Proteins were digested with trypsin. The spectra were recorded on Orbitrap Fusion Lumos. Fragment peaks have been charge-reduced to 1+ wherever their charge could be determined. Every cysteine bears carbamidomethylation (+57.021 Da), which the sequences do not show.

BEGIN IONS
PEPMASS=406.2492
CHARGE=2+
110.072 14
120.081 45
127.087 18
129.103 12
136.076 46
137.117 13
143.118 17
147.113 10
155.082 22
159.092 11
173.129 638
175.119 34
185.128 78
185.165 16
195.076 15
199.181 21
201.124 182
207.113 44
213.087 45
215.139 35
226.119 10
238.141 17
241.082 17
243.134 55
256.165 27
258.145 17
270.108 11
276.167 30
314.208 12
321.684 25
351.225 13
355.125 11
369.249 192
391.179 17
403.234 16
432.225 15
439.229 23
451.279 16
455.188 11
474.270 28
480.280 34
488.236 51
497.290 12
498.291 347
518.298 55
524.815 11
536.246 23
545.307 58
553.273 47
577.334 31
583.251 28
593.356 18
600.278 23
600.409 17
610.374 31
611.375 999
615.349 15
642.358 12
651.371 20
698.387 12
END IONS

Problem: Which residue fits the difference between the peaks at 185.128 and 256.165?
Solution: The step is 71.037; alanine (A) has residue mass 71.037 and matches it.

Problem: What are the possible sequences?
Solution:
1. SLLELAR(+10), near certain, 99%

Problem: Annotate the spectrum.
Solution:
y1: 185.128
y2: 256.165
y3: 369.249
y4: 498.291
y5: 611.375
b2: 201.124
b3: 314.208
y4-H2O: 480.280
a2: 173.129
internal LE-CO: 215.139
internal LE: 243.134

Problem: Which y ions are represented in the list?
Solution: y1, y2, y3, y4 and y5.

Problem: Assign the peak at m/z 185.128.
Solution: You are looking at y1 at m/z 185.128, which corresponds to the last residue (R), charge 1+.

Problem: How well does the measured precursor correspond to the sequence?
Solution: From the calculated m/z, 406.2492, an error of 0.0 ppm follows.